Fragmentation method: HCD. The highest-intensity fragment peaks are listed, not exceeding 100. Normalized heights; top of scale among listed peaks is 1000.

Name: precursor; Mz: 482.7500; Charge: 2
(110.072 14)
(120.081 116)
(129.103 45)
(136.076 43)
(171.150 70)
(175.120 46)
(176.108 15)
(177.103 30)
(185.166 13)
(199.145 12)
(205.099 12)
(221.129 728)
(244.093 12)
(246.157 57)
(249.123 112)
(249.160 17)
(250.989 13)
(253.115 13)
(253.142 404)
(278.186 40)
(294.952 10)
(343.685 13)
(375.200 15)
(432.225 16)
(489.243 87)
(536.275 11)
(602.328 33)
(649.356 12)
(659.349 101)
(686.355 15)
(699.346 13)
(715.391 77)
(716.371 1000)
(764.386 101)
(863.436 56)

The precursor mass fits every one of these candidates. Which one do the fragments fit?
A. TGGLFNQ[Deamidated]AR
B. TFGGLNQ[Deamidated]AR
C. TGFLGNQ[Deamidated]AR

Answer: B
b and y ions that find a matching peak: 6 for A, 10 for B and 7 for C.

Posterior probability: 0.95
Explained peaks:
  175.120 y1
  246.157 y2
  375.200 y3
  489.243 y4
  602.328 y5
  659.349 y6
  716.371 y7
  863.436 y8
  432.225 y8++
  249.123 b2
  699.346 y7-NH3
  221.129 a2
  177.103 internal FG-CO
  205.099 internal FG
  244.093 internal NQ[Deamidated]
  120.081 imm(F)